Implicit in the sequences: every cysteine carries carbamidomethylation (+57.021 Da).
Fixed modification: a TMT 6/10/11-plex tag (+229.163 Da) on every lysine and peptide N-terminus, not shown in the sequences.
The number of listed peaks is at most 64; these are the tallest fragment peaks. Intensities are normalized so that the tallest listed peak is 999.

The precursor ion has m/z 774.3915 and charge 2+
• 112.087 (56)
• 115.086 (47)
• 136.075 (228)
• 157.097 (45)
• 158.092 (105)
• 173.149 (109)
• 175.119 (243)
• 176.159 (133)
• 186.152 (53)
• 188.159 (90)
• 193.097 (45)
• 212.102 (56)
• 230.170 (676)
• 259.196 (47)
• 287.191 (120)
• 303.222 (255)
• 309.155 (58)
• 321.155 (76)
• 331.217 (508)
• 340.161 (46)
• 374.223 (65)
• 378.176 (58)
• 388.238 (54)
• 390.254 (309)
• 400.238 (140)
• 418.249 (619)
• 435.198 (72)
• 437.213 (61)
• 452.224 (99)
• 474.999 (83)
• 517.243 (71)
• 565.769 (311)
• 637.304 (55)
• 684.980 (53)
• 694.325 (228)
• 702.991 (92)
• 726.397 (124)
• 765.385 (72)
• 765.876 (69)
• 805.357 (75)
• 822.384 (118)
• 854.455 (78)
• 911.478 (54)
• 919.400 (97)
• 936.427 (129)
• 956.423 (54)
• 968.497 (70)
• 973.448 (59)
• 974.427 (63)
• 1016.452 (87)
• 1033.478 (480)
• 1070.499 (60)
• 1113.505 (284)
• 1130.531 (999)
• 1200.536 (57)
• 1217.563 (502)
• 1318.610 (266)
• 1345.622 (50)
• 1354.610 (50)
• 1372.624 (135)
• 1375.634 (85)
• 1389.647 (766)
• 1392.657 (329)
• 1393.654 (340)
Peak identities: 175.119 y(1) +R, 452.224 y(4) +GGY, 637.304 y(6) +GQ, 694.325 y(7) +G, 822.384 y(8) +Q, 936.427 y(9) +N, 1033.478 y(10) +P, 517.243 y(10)++, 1130.531 y(11) +P, 565.769 y(11)++, 1217.563 y(12) +S, 331.217 b(1) +T, 418.249 b(2) +S, 726.397 b(5) +PPN, 854.455 b(6) +Q, 911.478 b(7) +G, 968.497 b(8) +G, 158.092 y(1)-NH3, 321.155 y(2)-NH3, 378.176 y(3)-NH3, 435.198 y(4)-NH3, 805.357 y(8)-NH3, 919.400 y(9)-NH3, 1016.452 y(10)-NH3, 1113.505 y(11)-NH3, 1200.536 y(12)-NH3, 400.238 b(2)-H2O, 303.222 a(1), 390.254 a(2), 765.385 precursor-H2O++, 765.876 precursor-NH3++, 212.102 int PN, 309.155 int PPN, 340.161 int PNQ, 437.213 int PPNQ, 112.087 immonium R-NH3, 136.075 immonium Y, 230.170 tag ion
Interpretation: TSPPNQGGQGGYR
How sure: 0.99
Precursor mass error: -0.4 ppm
Share of listed intensity explained: 70%
Cleavages seen: 10 of 12
Organism: Drosophila melanogaster
Measured neutral mass: 1546.768 Da

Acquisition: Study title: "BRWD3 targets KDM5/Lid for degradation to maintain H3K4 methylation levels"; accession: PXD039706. The sample was sourced from Drosophila melanogaster. Experimental condition: material: embryos; time: 18-24 h after egg laying; extract: anti-HA immunoprecipitation; mixed conditions: BRWD3-HA IP and Oregon-R control IP, 3 replicates each. Proteolysis: trypsin. The peptide ions were fragmented by HCD; the mass spectrometer was Orbitrap Fusion.